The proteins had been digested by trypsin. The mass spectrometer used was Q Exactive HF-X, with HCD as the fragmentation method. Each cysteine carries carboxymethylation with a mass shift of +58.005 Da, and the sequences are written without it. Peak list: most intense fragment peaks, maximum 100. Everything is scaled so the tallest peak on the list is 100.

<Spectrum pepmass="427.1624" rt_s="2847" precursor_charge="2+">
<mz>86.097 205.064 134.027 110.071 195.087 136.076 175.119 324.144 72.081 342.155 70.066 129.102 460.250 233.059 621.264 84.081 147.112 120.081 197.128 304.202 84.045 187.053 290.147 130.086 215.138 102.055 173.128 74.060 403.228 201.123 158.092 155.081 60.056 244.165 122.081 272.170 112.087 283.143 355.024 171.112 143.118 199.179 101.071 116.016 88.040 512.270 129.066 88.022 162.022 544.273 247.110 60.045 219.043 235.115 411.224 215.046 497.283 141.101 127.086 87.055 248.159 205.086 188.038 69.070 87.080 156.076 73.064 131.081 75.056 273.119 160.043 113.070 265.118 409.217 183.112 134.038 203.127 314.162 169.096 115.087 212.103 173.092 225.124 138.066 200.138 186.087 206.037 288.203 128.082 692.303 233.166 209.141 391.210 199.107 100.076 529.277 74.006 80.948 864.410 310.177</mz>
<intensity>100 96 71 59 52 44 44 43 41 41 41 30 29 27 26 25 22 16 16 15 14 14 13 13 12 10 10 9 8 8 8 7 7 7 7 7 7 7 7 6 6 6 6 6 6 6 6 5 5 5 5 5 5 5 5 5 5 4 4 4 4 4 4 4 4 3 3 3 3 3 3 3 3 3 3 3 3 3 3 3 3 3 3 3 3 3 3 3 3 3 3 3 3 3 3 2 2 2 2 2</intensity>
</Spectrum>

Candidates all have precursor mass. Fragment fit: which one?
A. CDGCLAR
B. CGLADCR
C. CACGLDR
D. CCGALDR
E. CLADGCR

C, peptide CACGLDR. Matching b and y ions: 2 for A, 3 for B, 7 for C, 4 for D and 2 for E.

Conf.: firm
Fragment annotation: 86.097 -> immonium L/I | 88.040 -> immonium D | 112.087 -> immonium R-17 | 134.027 -> a1 | 158.092 -> y1-17 | 175.119 -> y1 | 205.064 -> a2 | 215.046 -> b2-18 | 233.059 -> b2 | 273.119 -> y2-17 | 290.147 -> y2 | 403.228 -> y3 | 460.250 -> y4 | 621.264 -> y5 | 692.303 -> y6